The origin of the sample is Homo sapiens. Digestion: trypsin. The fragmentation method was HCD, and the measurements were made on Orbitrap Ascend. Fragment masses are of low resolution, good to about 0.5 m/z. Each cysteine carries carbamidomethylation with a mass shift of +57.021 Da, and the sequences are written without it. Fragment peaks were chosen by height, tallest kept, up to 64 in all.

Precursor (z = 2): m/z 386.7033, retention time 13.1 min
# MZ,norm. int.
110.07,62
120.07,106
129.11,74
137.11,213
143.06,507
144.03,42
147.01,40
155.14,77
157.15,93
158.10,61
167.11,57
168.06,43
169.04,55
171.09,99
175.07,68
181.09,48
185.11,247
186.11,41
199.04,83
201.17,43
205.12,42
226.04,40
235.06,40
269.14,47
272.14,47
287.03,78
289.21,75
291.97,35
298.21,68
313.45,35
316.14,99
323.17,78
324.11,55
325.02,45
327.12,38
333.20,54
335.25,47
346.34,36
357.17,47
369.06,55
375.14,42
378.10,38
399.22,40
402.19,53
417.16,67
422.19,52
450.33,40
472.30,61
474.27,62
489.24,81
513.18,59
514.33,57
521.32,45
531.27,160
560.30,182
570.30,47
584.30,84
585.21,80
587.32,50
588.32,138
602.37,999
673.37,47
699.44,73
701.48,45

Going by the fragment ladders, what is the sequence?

Neutral precursor mass: 771.392 Da, from m/z 386.7033 at charge 2+.

We read the y series from the C-terminus, starting from water plus a proton (19.018):
y ion 185.11: +166.09 = a gap, left open
y ion 316.14: +131.03 = M
y ion 417.16: +101.02 = T
y ion 531.27: +114.11 = N
y ion 602.37: +71.10 = A
MH+ minus the last y ion: 170.03 = possibly A + V, or G + L/I (order not shown)

b series, reading in from the N-terminus, initial value a proton (1.007):
b2 171.09: +170.08 = possibly A + V, or G + L/I (order not shown)
b ion 588.32: +417.23 = a gap, left open
Final b -> MH+ less water: 166.07 = a gap, left open

From these steps alone: [gap 170.08]ANTM[gap 166.09].

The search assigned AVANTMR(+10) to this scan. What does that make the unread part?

170.08 = AV (calculated 170.106)
166.09 = R(+10) (calculated 166.109)
Whole peptide: calculated 771.394 Da, measured 771.392.

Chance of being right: 99%
Peak assignments:
143.06: a2
167.11: y1-H2O
171.09: b2
185.11: y1
316.14: y2
399.22: y3-H2O
417.16: y3
531.27: y4
560.30: a6
570.30: b6-H2O
584.30: y5-H2O
588.32: b6
602.37: y5